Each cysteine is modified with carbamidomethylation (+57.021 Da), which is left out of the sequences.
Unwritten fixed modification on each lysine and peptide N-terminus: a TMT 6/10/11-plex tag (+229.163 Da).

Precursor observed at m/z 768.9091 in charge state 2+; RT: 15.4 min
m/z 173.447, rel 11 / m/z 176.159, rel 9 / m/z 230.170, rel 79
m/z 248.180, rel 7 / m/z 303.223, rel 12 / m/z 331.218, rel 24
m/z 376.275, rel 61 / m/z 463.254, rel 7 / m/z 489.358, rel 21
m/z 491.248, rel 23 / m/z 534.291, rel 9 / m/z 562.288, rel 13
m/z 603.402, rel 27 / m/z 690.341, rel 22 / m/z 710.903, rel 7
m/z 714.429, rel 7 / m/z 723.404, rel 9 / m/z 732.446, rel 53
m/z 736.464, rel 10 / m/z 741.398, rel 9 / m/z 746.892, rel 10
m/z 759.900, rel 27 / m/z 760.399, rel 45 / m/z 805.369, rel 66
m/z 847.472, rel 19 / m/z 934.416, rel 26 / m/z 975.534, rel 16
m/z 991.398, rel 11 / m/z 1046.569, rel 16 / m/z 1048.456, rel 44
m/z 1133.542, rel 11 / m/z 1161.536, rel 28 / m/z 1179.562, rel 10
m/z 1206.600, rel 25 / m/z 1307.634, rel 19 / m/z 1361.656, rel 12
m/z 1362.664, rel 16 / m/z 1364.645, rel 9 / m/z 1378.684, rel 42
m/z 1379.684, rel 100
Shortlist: {"TCAQDENIK": 0.99}
Molecular formula: C58[13C]8H111N15[15N]2O22S; Calculated monoisotopic mass: 1535.8019 Da; Error: +1.1 ppm; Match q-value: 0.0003; Order not shown by the fragments: none
Marked peaks: y1 (376.275) | y2 (489.358) | y3 (603.402) | y4 (732.446) | y5 (847.472) | y6 (975.534) | y7 (1046.569) | y8 (1206.600) | b1 (331.218) | b2 (491.248) | b3 (562.288) | b4 (690.341) | b5 (805.369) | b6 (934.416) | b7 (1048.456) | b8 (1161.536) | y4-H2O (714.429) | a1 (303.223) | a2 (463.254) | a3 (534.291) | a8 (1133.542) | prec-H2O²⁺ (759.900) | prec-NH3²⁺ (760.399) | cleaved tag (230.170)

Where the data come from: This one is from Arabidopsis thaliana. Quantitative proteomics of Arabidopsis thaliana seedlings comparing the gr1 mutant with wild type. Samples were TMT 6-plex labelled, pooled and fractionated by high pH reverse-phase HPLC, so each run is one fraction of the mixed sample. Sample conditions: material: seedling. The digest was prepared with trypsin. MS instrument: Q Exactive | fragmentation: HCD.